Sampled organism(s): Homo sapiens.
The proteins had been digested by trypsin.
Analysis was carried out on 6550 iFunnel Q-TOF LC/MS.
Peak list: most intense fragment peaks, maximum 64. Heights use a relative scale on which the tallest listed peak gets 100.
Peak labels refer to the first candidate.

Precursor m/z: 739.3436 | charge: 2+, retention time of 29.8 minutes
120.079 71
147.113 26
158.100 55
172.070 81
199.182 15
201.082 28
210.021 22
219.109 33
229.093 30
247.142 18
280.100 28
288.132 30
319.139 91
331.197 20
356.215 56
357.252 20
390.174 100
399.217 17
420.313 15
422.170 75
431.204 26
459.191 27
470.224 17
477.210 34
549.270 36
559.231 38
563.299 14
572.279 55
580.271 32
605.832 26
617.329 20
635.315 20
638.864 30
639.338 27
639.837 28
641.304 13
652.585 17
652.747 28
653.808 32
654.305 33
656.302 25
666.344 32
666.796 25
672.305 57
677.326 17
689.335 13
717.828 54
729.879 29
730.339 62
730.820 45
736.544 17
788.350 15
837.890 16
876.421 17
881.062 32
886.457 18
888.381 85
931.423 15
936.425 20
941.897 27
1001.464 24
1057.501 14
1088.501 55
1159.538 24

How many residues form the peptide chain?
It has 13 residues.

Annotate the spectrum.
120.08 is immonium F, 147.11 is y1, 172.07 is b2, 319.14 is b3, 390.17 is b4, 422.17 is y3, 459.19 is b5-H2O, 477.21 is b5, 559.23 is y4, 572.28 is b6-H2O, 580.27 is y10^2, 653.81 is y11^2, 654.31 is y5-H2O, 672.31 is y5, 677.33 is b7, 689.34 is y12^2, 730.34 is p-H2O^2, 730.82 is p-NH3^2, 788.35 is b8-H2O, 888.38 is y7, 1001.46 is y8, 1088.50 is y9, 1159.54 is y10

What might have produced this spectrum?
(+43.01)-GAFASLSELHC(+57.02)DK (0.90)

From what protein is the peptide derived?
Hemoglobin fetal subunit beta (P02081, Bos taurus), residues 82 to 94.

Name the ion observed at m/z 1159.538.
Ion: y10. m/z: 1159.538. Corresponds to the last 10 residues (ASLSELHCDK), charge 1+.